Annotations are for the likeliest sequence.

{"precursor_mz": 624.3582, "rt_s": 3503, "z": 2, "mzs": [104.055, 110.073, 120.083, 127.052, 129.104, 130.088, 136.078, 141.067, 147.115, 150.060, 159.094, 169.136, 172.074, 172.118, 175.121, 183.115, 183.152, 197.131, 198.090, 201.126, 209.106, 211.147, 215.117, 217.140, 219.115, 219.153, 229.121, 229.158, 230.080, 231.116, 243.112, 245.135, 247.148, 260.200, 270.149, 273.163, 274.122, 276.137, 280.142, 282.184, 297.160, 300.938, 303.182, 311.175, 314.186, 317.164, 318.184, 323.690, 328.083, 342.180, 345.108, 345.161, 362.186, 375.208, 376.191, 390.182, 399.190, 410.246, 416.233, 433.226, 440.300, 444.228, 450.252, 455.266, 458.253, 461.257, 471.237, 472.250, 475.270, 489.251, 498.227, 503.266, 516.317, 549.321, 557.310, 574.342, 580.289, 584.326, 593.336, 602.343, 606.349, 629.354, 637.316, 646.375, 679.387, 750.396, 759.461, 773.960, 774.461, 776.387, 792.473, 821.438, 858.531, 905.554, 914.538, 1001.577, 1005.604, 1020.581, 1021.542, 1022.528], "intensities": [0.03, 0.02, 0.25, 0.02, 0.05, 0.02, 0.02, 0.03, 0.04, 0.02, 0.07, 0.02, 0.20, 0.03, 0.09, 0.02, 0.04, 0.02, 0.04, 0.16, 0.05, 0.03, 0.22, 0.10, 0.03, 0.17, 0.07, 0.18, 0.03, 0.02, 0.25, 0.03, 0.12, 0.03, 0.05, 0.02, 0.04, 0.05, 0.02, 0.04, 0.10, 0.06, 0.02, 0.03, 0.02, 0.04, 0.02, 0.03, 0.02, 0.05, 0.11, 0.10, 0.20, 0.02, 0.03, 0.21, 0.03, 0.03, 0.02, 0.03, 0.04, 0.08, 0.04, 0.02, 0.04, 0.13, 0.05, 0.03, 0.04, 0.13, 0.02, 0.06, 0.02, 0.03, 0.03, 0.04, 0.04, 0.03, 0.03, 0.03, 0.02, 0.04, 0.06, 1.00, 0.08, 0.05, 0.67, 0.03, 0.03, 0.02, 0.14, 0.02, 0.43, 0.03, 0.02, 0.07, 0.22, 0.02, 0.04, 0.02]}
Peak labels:
175.121 y1 +R
303.182 y2 +Q
450.252 y3 +F
549.321 y4 +V
646.375 y5 +P
759.461 y6 +L
858.531 y7 +V
1005.604 y8 +F
172.074 b3 +GGG
243.112 b4 +A
390.182 b5 +F
489.251 b6 +V
602.343 b7 +L
433.226 y3-NH3
629.354 y5-NH3
471.237 b6-H2O
584.326 b7-H2O
215.117 a4
362.186 a5
461.257 a6
574.342 a7
169.136 internal-PV-CO
183.152 internal-LP-CO
197.131 internal-PV
211.147 internal-LP
219.115 internal-AF
219.153 internal-FV-CO
247.148 internal-FV
276.137 internal-FQ
318.184 internal-AFV
375.208 internal-VFQ
120.083 imm F
Candidate peptides: {"GGGAFVLPVFQR": "99%"}
Mods: none
Monoisotopic mass: 1246.6822 Da
Mass error: +15.7 ppm
Intensity explained: 61%
Bonds covered: 9 of 11
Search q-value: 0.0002
Organism: Carnobacterium maltaromaticum
Residues the ladder does not order: none

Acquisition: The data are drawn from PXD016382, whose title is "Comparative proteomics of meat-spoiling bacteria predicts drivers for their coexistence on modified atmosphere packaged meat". Recorded for this sample: material: bacterial cells; medium: meat simulation medium; time: exponential growth phase. The peptides come from proteins digested with trypsin. MS instrument: Q Exactive HF-X | fragmentation: HCD.